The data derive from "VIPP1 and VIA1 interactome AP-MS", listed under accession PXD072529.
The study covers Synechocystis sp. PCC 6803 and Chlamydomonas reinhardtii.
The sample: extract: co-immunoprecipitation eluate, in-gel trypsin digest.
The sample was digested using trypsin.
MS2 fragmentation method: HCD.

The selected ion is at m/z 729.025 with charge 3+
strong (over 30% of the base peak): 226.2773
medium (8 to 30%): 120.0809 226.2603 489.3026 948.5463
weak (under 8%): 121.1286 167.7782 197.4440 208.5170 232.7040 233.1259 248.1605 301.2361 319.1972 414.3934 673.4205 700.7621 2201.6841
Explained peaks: y2+ +TK = 248.16, y3+ +A = 319.20, y5+ +GI = 489.30, y7+ +AL = 673.42, y9+ +FQ = 948.55, Imm-F = 120.08
Peptide matches: {"AGGTGMDPSQTSFFQALGIATK": 0.60}
Neutral mass: 2184.053 Da